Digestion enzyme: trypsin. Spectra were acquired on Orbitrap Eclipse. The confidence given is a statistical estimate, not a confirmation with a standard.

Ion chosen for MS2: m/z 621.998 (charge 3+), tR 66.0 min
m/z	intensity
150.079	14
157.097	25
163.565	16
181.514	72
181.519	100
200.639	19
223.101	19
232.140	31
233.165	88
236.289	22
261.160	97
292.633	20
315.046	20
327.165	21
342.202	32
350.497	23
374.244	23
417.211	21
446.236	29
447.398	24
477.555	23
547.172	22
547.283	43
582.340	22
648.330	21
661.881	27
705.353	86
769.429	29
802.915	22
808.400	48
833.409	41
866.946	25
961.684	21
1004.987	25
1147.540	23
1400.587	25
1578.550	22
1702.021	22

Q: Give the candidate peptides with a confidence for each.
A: {"IFLIDLQSTQGTTVDGR": 0.99}

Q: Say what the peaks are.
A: 232.14 [y2], 233.17 [a2], 261.16 [b2], 342.20 [int LID], 374.24 [b3], 417.21 [y8²⁺], 446.24 [y4], 547.28 [y5], 648.33 [y6], 705.35 [y7], 833.41 [y8], 866.95 [y16-H2O²⁺]

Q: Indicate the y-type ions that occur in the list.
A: y2, y4, y5, y6, y7 and y8.

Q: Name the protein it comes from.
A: Peptidyl-prolyl cis-trans isomerase (CHLRE_16g671900v5, A8J3E3), residues 71 to 87.

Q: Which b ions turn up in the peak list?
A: b2 and b3.